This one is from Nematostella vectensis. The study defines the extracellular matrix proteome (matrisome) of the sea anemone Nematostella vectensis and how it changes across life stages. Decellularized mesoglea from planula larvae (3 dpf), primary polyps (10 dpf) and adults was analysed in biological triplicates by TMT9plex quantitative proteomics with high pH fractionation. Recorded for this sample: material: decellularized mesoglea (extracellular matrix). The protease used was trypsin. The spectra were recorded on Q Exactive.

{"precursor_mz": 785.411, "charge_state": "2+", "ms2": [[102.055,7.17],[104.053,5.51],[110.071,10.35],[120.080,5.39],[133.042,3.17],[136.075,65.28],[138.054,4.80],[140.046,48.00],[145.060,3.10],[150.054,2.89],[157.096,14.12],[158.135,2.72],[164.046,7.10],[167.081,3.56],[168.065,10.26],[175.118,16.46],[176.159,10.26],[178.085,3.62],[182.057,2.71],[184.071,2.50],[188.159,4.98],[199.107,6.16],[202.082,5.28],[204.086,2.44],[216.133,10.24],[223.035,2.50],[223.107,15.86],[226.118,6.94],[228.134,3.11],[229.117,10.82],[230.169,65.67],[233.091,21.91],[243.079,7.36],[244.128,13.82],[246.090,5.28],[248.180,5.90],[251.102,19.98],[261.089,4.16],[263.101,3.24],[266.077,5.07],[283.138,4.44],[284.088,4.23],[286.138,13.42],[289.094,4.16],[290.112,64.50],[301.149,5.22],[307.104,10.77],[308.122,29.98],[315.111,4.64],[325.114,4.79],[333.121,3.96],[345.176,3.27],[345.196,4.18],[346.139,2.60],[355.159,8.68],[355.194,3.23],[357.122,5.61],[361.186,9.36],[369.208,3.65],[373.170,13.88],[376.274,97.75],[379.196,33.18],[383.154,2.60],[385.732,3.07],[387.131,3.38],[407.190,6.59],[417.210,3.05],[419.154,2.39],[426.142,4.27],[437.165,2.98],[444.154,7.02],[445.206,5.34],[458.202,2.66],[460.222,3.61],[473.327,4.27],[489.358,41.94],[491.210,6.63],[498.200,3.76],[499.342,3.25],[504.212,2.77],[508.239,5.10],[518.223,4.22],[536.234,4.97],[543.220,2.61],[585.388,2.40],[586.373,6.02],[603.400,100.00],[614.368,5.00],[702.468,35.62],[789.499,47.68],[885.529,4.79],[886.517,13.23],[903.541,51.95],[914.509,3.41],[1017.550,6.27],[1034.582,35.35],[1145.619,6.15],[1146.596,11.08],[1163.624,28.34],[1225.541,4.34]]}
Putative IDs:
1. YSGVEMNSVNLK[TMT6plex] [very strong]
Mods: a TMT 6/10/11-plex tag on K12
Molecular formula: C65[13C]4H113N16[15N]O22S
Calculated mass: 1568.8071 Da
Bond coverage: 10 of 11
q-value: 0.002
From protein: Uncharacterized protein (NEMVEDRAFT_v1g207295, A7S5X4)
Position in protein: 140-151
Neutral mass: 1568.807 Da
Order not fixed by the main ion series: Y1-S2
Peaks accounted for:
376.274  y1
489.358  y2
603.400  y3
702.468  y4
789.499  y5
903.541  y6
1034.582  y7
1163.624  y8
251.102  b2
308.122  b3
407.190  b4
536.234  b5
585.388  y3-H2O
586.373  y3-NH3
885.529  y6-H2O
886.517  y6-NH3
1017.550  y7-NH3
1145.619  y8-H2O
1146.596  y8-NH3
233.091  b2-H2O
290.112  b3-H2O
518.223  b5-H2O
223.107  a2
379.196  a4
508.239  a5
145.060  internal SG
157.096  internal GV
184.071  internal NS-H2O
202.082  internal NS
226.118  internal SGV-H2O
228.134  internal NL
229.117  internal VE
243.079  internal EM-H2O
244.128  internal SGV
246.090  internal MN
261.089  internal EM
283.138  internal NSV-H2O
286.138  internal GVE
301.149  internal NSV
315.111  internal MNS-H2O
333.121  internal MNS
373.170  internal SGVE
102.055  imm(E)
104.053  imm(M)
136.075  imm(Y)
230.169  intact tag